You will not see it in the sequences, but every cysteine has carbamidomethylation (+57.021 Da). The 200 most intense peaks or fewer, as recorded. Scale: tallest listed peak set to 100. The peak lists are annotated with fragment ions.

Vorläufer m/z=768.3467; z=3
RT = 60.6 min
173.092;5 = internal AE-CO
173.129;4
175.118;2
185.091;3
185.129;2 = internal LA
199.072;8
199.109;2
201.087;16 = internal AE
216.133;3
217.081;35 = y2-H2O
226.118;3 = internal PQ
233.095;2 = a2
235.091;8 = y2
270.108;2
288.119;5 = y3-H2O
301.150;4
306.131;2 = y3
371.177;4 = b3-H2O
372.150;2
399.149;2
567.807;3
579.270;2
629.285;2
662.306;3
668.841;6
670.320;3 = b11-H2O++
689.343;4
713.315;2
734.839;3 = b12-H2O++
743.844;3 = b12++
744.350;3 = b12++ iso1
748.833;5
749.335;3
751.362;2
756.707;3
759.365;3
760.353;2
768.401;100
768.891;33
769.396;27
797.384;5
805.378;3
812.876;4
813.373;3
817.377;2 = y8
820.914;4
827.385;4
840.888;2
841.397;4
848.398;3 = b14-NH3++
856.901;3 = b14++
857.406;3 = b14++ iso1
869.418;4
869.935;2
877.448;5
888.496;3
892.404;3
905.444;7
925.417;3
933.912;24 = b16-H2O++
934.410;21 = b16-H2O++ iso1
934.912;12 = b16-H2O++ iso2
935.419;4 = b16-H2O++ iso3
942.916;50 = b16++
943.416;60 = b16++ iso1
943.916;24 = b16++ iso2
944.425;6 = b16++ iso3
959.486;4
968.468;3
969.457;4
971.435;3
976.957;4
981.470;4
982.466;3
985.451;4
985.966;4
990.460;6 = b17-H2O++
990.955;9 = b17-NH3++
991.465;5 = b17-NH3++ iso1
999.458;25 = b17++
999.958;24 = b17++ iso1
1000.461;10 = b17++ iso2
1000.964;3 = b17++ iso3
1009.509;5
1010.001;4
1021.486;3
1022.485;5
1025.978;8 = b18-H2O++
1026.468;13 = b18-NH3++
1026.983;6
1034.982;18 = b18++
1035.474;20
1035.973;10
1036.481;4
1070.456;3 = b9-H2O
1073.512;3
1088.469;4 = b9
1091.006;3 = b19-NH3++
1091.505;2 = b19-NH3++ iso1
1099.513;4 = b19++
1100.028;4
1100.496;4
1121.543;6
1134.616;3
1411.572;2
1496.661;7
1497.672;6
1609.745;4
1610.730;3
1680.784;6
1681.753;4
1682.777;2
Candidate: EMKPQTEEDLREPEGDLAES
Assignment confidence: highly likely, 90%
Next best: none in contention
Mods: none
Chemical formula: C94H151N25O40S
Protein match: A kinase anchor protein 12 (Akap12, A0A8C2MXL0)
Position in protein: 1705-1724
Taxon: Cricetulus griseus

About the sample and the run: The sample analysed here came from Cricetulus griseus. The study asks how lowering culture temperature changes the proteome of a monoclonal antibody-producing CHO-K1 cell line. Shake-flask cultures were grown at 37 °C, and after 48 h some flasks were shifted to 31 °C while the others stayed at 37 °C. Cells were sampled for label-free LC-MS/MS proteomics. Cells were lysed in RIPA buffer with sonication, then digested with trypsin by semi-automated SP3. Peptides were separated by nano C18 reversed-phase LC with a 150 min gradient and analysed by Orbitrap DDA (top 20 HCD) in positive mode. Conditions of this sample: strain: CHO-K1 (monoclonal antibody producing); material: cells; medium: SFM-II; treatment: 37 °C (no shift). Enzyme: trypsin. Spectra were acquired by HCD fragmentation; the instrument was Orbitrap Eclipse.